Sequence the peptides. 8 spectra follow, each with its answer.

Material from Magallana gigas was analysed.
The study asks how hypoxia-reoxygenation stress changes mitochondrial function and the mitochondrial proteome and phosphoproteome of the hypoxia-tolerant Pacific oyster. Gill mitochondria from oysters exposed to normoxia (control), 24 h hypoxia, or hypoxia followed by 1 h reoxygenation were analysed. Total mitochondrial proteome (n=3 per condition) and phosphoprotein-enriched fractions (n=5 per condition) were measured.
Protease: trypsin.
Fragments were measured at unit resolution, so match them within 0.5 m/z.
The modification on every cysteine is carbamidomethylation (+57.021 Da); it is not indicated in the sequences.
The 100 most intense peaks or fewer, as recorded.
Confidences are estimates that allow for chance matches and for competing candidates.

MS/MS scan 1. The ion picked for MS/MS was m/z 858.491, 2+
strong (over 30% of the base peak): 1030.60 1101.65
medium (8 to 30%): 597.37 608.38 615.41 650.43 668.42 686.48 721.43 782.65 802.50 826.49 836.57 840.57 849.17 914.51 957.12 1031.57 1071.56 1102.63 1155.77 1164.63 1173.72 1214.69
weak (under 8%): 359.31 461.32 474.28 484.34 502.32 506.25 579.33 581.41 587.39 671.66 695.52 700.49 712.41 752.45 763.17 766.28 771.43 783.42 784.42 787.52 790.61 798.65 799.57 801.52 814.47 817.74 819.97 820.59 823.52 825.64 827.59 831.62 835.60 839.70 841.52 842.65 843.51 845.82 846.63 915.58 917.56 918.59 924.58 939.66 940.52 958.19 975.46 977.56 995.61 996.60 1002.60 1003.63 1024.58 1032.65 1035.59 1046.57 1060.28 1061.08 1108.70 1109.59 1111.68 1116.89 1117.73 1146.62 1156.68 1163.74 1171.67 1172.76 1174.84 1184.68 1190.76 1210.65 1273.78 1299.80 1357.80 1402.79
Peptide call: ALESTIAPIVIFATNR
Estimated probability: 99%
Modifications: none
Matched intensity: 46%
Fragment ions:
y4	461.32
a5	474.28
b5-18	484.34
b5	502.32
a6	587.39
b6-18	597.37
y5	608.38
b6	615.41
b7-18	668.42
b7	686.48
y6	721.43
y7-18	802.50
y7	820.59
b10-18	977.56
b10	995.61
y9	1030.60
y9 13C	1031.57
y10	1101.65
y10 13C	1102.63
b11	1108.70
b11 13C	1109.59
y11	1214.69
y13	1402.79

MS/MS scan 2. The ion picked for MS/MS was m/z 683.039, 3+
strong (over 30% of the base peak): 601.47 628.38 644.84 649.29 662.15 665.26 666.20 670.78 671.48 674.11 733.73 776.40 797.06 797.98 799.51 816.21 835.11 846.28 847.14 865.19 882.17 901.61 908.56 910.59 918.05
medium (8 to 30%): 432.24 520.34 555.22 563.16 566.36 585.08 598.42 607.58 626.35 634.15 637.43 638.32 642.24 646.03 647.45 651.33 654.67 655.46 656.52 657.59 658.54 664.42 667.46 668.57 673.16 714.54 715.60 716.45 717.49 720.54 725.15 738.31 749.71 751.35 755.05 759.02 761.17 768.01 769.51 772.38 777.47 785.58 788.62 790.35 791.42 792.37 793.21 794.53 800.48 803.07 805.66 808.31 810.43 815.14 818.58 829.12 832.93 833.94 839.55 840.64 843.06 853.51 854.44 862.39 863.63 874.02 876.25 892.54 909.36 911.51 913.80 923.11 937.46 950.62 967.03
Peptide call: NLPQILQQIFTSTMLSGR
Estimated probability: 90%
Modifications: none
Matched intensity: 12%
Fragment ions:
y4	432.24
y5	563.16
b5	566.36
b10(2+)	598.42
b11(2+)	649.29
y6	664.42
y7	751.35
b15(2+)	865.19
b16(2+)	908.56
y16(2+)	910.59
y17(2+)	967.03

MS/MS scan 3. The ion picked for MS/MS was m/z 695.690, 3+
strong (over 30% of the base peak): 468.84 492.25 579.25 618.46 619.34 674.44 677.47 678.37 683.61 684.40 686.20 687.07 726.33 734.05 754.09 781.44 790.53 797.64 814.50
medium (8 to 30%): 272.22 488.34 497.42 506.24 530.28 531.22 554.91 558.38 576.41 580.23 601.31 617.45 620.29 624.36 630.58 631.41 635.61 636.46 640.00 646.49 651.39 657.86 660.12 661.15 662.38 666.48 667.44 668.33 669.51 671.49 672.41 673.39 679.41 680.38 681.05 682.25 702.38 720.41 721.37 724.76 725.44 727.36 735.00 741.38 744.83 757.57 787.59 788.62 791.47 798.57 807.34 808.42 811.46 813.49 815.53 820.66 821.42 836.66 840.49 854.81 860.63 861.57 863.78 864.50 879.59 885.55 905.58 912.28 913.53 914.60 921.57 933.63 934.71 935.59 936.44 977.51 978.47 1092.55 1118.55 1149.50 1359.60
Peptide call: SGLTFITSGIDGPLFSPTM[+15.9949]K
Estimated probability: 99%
Modifications: oxidation on M19
Matched intensity: 40%
Fragment ions:
y8(2+)	468.84
y4	492.25
y9(2+)	497.42
b5	506.24
y10(2+)	554.91
y5	579.25
y5 13C	580.23
b6-18	601.31
b6	619.34
b6 13C	620.29
y12(2+)	640.00
y13(2+)	683.61
b7-18	702.38
b7	720.41
y6	726.33
y6 13C	727.36
y14(2+)	734.05
b15(2+)	754.09
y15(2+)	790.53
b16(2+)	797.64
b8	807.34
y17(2+)	914.60
y8	936.44
b10	977.51
b10 13C	978.47
b11	1092.55
b12	1149.50

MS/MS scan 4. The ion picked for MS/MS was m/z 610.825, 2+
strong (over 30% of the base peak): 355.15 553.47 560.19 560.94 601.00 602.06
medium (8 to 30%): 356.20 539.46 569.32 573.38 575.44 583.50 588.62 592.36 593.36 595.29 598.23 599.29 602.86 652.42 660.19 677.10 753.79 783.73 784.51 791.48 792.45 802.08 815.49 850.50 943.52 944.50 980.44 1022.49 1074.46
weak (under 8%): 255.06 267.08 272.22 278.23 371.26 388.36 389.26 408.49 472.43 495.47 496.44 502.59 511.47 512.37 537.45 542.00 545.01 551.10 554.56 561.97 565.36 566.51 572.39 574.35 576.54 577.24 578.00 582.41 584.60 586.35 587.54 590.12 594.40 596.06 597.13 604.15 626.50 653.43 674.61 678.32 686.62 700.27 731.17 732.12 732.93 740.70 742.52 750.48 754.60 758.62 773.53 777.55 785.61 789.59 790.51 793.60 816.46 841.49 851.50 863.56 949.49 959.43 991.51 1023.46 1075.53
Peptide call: DRVPALYQMK
Estimated probability: 99%
Modifications: none
Matched intensity: 26%
Fragment ions:
b2-17	255.06
b2	272.22
y2	278.23
b3	371.26
b5	539.46
y9(2+)	553.47
y4	569.32
b6	652.42
b6 13C	653.43
b7	815.49
b7 13C	816.46
y7	850.50
y7 13C	851.50
b8	943.52
b8 13C	944.50
y8	949.49
b9	1074.46
b9 13C	1075.53

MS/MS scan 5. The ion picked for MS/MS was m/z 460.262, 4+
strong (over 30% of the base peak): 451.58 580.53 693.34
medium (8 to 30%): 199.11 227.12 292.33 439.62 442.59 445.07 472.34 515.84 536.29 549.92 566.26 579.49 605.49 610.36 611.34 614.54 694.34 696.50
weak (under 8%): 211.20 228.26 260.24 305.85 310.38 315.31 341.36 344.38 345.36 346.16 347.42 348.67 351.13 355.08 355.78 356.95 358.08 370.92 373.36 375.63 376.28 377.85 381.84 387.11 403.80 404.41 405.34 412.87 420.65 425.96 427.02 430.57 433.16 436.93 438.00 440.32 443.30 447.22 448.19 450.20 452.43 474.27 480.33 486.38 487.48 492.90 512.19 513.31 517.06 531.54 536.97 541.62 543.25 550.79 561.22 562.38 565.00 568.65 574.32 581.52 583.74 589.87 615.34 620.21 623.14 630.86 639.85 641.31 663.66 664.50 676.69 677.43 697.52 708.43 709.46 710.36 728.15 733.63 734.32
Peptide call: VFHGAVENCKPLLILK
Estimated probability: 90%
Modifications: only the fixed ones
Matched intensity: 33%
Fragment ions:
y2	260.24
y3	373.36
b12(3+)	451.58
y4	486.38
y4 13C	487.48
y9(2+)	549.92
y15(3+)	580.53
y10-18(2+)	605.49
y10(2+)	614.54
y6	696.50
y6 13C	697.52

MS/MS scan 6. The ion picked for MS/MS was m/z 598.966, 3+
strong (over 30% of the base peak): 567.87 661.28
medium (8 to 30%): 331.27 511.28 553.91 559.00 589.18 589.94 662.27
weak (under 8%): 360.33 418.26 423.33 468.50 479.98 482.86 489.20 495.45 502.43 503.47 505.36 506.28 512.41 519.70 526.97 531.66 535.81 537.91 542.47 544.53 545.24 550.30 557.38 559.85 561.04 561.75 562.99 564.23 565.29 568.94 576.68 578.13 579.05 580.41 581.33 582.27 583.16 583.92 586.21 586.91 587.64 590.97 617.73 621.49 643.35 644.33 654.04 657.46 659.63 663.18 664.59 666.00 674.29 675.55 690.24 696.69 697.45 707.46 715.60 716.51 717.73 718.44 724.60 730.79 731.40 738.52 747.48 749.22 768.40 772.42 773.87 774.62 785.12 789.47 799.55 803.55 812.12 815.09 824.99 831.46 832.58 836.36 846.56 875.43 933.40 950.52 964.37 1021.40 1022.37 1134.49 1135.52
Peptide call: LDHDIIQEGIPSESNK
Estimated probability: 99%
Modifications: none
Matched intensity: 57%
Fragment ions:
y6(2+) or y3-17	331.27
b8(2+)	482.86
b9(2+)	511.28
b10-18(2+)	559.00
b10(2+)	567.87
y6	661.28
y6 13C	662.27
b6	707.46
b15(2+)	824.99
y8	831.46
y8 13C	832.58
b9	1021.40
b9 13C	1022.37
b10	1134.49
b10 13C	1135.52

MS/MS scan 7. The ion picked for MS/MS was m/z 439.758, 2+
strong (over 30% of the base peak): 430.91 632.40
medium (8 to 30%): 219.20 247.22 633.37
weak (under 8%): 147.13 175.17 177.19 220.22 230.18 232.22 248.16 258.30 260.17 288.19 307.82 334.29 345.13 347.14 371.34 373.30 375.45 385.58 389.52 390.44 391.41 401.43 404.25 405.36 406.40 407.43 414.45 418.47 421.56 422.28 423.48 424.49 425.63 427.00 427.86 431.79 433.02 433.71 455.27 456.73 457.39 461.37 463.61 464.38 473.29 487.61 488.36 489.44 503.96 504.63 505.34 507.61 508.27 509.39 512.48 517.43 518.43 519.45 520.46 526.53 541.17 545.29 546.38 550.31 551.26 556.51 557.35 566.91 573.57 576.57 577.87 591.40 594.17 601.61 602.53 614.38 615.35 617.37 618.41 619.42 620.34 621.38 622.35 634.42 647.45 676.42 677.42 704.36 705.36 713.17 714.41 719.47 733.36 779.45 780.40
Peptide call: VFSGSILR
Estimated probability: 99%
Modifications: none
Matched intensity: 64%
Fragment ions:
a2	219.20
b2	247.22
b3	334.29
parent-18(2+)	430.91
y5	545.29
y5 13C	546.38
y6	632.40
y6 13C	633.37

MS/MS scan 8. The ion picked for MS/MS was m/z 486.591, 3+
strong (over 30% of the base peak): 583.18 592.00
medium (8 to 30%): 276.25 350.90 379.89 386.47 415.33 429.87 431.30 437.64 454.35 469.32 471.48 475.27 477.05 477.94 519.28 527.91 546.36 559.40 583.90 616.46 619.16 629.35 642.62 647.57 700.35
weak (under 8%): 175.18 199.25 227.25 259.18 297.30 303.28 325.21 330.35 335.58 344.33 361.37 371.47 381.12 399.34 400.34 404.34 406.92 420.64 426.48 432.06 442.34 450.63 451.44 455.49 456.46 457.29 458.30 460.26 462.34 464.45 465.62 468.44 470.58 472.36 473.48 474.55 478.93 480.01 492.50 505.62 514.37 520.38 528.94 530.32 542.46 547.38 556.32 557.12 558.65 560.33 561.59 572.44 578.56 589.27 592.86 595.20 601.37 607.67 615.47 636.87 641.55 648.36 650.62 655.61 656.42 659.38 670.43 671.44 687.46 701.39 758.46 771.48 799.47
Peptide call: FQQAPQVLFSHR
Estimated probability: 99%
Modifications: none
Matched intensity: 32%
Fragment ions:
y1	175.18
b2	276.25
b6(2+)	350.90
y6(2+)	379.89
y3	399.34
b3	404.34
b4	475.27
y9(2+)	527.91
y4	546.36
y4 13C	547.38
y10(2+)	592.00
b11(2+)	642.62
y5	659.38
b6	700.35
b6 13C	701.39
y6	758.46
b7	799.47